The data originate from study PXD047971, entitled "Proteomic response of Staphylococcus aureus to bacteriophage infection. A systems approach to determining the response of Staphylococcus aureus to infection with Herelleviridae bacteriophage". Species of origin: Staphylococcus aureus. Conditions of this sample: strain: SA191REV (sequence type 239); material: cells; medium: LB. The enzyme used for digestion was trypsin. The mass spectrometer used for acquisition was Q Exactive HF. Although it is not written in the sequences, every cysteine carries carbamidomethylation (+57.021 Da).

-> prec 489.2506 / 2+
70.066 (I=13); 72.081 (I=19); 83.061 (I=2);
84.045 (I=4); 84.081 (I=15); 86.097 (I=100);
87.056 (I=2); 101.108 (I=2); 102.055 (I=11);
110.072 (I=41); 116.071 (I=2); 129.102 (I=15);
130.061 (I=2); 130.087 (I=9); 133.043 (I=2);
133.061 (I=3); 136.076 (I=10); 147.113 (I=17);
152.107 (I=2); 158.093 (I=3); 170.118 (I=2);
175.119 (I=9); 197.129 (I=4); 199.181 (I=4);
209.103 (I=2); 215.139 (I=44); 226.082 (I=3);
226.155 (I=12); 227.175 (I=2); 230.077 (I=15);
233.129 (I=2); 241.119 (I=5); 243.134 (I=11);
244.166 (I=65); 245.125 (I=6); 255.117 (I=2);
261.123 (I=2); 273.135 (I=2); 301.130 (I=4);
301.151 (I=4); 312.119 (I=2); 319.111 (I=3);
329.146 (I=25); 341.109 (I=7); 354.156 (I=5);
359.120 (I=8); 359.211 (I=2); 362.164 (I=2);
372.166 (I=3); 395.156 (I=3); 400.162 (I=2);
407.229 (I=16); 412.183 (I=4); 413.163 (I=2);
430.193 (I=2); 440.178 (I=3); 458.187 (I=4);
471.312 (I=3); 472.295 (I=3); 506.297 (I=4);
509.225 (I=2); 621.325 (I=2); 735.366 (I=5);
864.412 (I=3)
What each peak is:
147.113: y1
244.166: y2
407.229: y3
506.297: y4
621.325: y5
735.366: y6
864.412: y7
243.134: b2
129.102: y1-H2O
130.087: y1-NH3
226.155: y2-H2O
215.139: a2
230.077: internal ND
233.129: internal YP-CO
261.123: internal YP
329.146: internal NDV
341.109: internal END-H2O
359.120: internal END
458.187: internal ENDV
70.066: Imm-P
72.081: Imm-V
84.045: Imm-E-H2O
84.081: Imm-K-NH3
86.097: Imm-L/I
87.056: Imm-N
101.108: Imm-K
102.055: Imm-E
136.076: Imm-Y
Possible peptides: {"LENDVYPK": "confident"}
Modified residues: none | Calculated monoisotopic mass: 976.4866 Da | Matched intensity: 75% | Bond coverage: 7 of 7 | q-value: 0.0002 | Stretches of unproven order: none